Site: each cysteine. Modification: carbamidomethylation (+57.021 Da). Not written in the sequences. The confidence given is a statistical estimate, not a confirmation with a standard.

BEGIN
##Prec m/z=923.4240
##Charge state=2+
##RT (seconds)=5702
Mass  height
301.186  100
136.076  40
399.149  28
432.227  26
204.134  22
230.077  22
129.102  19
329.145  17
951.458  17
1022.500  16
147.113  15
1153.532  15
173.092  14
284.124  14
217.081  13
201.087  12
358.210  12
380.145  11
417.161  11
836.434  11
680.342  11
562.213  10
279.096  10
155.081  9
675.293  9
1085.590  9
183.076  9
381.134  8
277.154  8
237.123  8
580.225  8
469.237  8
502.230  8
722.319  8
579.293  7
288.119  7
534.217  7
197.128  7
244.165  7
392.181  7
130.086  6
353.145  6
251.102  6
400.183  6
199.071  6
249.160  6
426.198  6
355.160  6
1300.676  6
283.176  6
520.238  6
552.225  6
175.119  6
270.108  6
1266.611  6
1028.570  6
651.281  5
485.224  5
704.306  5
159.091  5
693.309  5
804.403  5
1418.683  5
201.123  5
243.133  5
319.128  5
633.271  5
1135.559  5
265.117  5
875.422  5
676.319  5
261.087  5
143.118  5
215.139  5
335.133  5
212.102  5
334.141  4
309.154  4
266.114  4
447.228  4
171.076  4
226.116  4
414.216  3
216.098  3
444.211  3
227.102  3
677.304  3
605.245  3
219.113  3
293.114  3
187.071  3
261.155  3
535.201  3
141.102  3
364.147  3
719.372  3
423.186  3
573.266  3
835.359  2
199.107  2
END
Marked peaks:
147.113: y1 +K
204.134: y2 +G
301.186: y3 +P
432.227: y4 +M
579.293: y5 +F
680.342: y6 +T
836.434: y8 +GV
951.458: y9 +N[+0.9840]
1022.500: y10 +A
1153.532: y11 +M
1266.611: y12 +L
201.087: b2 +EA
417.161: b4 +TD
580.225: b5 +Y
693.309: b6 +L
129.102: y1-H2O
130.086: y1-NH3
283.176: y3-H2O
414.216: y4-H2O
183.076: b2-H2O
284.124: b3-H2O
399.149: b4-H2O
562.213: b5-H2O
675.293: b6-H2O
173.092: a2
155.081: int. PG
187.071: int. AN[+0.9840]
199.071: int. TD-H2O
201.123: int. VT
217.081: int. TD
249.160: int. YL-CO
251.102: int. DY-CO
270.108: int. ATD-H2O
277.154: int. YL
279.096: int. DY
288.119: int. ATD
380.145: int. TDY
392.181: int. DYL
136.076: immonium Y
Rank 1: EATDYLMAN[+0.9840]GVTFMPGK
ID confidence: firm, 99%
Mods: deamidation on N9
Intensity explained: 62%
Cleavages seen: 13 of 16
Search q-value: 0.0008
Order not fixed by the main ion series: E1-A2, T3-D4, G10-V11

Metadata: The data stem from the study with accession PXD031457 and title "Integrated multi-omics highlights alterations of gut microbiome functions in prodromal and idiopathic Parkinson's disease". Sample conditions: organism: human gut metagenome; material: feces. Digestion: trypsin. Note that the instrument was Q Exactive HF.